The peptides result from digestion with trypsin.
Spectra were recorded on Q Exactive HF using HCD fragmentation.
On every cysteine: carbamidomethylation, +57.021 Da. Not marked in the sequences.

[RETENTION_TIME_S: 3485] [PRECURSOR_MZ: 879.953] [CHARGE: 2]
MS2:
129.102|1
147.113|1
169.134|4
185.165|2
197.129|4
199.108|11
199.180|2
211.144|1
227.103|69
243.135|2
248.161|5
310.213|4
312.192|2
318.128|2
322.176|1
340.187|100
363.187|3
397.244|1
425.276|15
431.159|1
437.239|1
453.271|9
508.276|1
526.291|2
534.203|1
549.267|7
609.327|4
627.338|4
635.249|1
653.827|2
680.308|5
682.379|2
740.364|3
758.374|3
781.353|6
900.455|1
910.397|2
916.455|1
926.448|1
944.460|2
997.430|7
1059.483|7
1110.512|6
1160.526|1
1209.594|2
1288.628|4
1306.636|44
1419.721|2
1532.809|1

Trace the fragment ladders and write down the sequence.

Neutral precursor mass: 1757.891 Da, from m/z 879.953 at charge 2+.

With water plus a proton (19.018) as the starting point, the y ladder from the C-terminus reads:
y1 147.113: +128.095 = K
y2 248.161: +101.048 = T
y3 363.187: +115.026 = D
y4 549.267: +186.080 = W
y5 680.308: +131.041 = M
y6 781.353: +101.045 = T
y7 910.397: +129.044 = E
y8 997.430: +87.033 = S
y9 1110.512: +113.082 = L/I
y11 1306.636: +196.124 = perhaps P + V (order unknown)
y12 1419.721: +113.085 = L/I
y13 1532.809: +113.088 = L/I
The whole peptide (MH+) lies 226.09 above the last y ion, matching perhaps E + P (order unknown)

b series, N-terminal residue first, counted from a proton (1.007):
b2 227.103: +226.096 = perhaps E + P (order unknown)
b3 340.187: +113.084 = L/I
b4 453.271: +113.084 = L/I

These singly charged ions give only part of the sequence: <gap 226.096>LL<gap 196.124>LSETMWDTK. L = Leu or Ile.

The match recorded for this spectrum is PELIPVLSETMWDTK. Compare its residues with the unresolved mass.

226.096 = PE (calculated 226.095)
196.124 = PV (calculated 196.121)
The whole peptide comes to 1757.891 Da, against 1757.891 measured.

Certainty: near certain, 99%
Fragment annotation:
129.102 → y1-H2O
147.113 → y1
169.134 → internal PV-CO
197.129 → internal PV
199.108 → a2
211.144 → internal IP
227.103 → b2
243.135 → internal EL
248.161 → y2
310.213 → internal IPV
312.192 → a3
318.128 → internal MW
322.176 → b3-H2O
340.187 → b3
363.187 → y3
397.244 → internal PVLS
425.276 → a4
453.271 → b4
526.291 → internal PVLSE
534.203 → internal TMWD
549.267 → y4
627.338 → internal PVLSET
653.827 → y11++
680.308 → y5
781.353 → y6
910.397 → y7
997.430 → y8
1110.512 → y9
1288.628 → y11-H2O
1306.636 → y11
1419.721 → y12
1532.809 → y13